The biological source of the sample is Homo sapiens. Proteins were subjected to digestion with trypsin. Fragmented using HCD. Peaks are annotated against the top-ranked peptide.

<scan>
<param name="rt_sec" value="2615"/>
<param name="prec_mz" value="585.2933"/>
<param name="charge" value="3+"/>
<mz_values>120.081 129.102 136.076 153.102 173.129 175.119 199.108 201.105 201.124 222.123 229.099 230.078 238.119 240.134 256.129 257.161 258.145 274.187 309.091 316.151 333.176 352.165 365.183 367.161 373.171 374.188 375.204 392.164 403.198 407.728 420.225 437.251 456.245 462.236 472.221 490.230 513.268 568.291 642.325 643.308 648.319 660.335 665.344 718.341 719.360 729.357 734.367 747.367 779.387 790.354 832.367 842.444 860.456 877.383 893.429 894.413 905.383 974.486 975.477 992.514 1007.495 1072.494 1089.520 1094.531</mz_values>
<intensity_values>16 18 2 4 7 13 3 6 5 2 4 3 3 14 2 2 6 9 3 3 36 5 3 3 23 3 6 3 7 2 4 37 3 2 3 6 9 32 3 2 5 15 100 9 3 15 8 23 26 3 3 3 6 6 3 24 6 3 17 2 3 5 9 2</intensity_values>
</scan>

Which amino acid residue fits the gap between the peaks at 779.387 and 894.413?
The step is 115.026; asparagine (N) with deamidation has residue mass 115.027 and matches it.

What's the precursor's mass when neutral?
From (m/z − 1.00728) × 3 we get 1752.858 Da.

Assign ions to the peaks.
120.081: Imm-F
136.076: Imm-Y
173.129: internal-SL-CO
175.119: y1
199.108: internal-PT
201.105: internal-PM-CO
201.124: internal-SL
229.099: internal-PM
230.078: internal-N[Deamidated]N
238.119: internal-PTG-H2O
240.134: b2-H2O
256.129: internal-PTG
257.161: y2-NH3
258.145: b2
274.187: y2
316.151: internal-SLN[Deamidated]
333.176: y5 2+
365.183: b7-H2O 2+
374.188: b7 2+
392.164: internal-PMY
403.198: internal-PTGF
420.225: y3-NH3
437.251: y3
456.245: b4
490.230: internal-PTGFS
513.268: b5
568.291: y4
642.325: b6-H2O
643.308: b6-NH3
648.319: y5-NH3
660.335: b6
665.344: y5
729.357: b7-H2O
747.367: b7
779.387: y6
842.444: b8-H2O
860.456: b8
877.383: y7-NH3
894.413: y7
975.477: b9
1007.495: y8
1072.494: b10-NH3
1089.520: b10
1094.531: y9

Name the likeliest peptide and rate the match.
KEPTGFSLN[Deamidated]NPMYVR (prob. 98%)

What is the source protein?
Stabilizer of axonemal microtubules 4 (SAXO4, Q7Z5V6), residues 316 to 330.

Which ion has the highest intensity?
The ion at m/z 665.344 is y5, corresponding to the last 5 residues (PMYVR), charge 1+.